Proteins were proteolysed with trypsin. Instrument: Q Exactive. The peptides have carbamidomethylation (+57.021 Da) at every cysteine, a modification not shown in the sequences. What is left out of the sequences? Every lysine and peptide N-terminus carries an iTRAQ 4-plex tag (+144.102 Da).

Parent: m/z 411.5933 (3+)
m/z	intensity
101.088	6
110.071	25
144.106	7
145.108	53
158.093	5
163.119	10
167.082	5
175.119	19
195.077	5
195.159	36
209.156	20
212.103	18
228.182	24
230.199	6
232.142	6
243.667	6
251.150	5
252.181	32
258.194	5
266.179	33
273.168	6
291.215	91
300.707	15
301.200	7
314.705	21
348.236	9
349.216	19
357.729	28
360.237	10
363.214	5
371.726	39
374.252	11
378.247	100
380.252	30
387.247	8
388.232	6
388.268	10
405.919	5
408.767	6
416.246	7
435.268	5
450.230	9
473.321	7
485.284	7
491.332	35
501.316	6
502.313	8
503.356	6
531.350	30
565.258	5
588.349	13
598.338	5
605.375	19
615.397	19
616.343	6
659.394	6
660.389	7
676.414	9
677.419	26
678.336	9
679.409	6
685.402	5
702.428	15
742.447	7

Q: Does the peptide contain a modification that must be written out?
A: Nope.

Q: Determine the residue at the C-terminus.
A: That is lysine (K).

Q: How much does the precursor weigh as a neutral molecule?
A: 1231.758 Da, obtained as 3 × (m/z − 1.00728).

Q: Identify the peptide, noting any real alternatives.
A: KNPNLSK (99%)

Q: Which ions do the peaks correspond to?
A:
145.108 tag ion
209.156 b1++
212.103 NP internal
266.179 b2++
291.215 y1
314.705 b3++
360.237 y2-H2O
363.214 b4-NH3++
371.726 b4++
378.247 y2
405.919 prec-NH3+++
473.321 y3-H2O
491.332 y3
503.356 a2
531.350 b2
588.349 y4-NH3
605.375 y4
685.402 y5-NH3
702.428 y5
742.447 b4